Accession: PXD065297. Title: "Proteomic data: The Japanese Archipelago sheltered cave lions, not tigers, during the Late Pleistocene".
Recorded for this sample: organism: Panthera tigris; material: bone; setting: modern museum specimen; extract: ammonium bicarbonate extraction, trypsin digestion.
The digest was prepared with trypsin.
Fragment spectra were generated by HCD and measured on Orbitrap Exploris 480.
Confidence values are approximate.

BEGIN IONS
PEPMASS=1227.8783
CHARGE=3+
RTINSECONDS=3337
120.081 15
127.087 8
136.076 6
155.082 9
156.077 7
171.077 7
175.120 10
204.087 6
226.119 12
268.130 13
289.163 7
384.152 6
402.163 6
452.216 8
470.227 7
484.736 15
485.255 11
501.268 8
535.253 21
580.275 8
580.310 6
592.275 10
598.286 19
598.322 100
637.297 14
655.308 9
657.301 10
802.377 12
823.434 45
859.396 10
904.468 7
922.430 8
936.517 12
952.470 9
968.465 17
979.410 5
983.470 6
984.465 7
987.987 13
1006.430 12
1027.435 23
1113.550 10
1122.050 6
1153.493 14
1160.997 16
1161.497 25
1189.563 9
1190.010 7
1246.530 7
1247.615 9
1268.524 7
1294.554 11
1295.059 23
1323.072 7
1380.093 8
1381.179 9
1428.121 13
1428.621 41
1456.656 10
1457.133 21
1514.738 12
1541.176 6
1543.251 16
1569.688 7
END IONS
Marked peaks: y1 +R (175.12), y3 +FY (485.26), y5 +GD (657.30), y8 +GYE (1006.43), y9 +F (1153.49), y10 +D (1268.52), y19++ (1027.44), y22++ +PP(ox)G (1161.00), y25++ +PP(ox)G (1294.55), y26++ +G (1323.07), y28++ +P(ox)P (1428.12), immonium F (120.08), immonium Y (136.08), y22++ isotope (1161.50), y25++ isotope (1295.06), y28++ isotope (1428.62)
Best candidate: GSQGSQGPAGP(ox)PGPP(ox)GPP(ox)GPP(ox)GPSGGGYDFGYEGDFYR (0.15) or GSQGSQGPAGPP(ox)GP(ox)PGPP(ox)GPP(ox)GPSGGGYDFGYEGDFYR (0.15)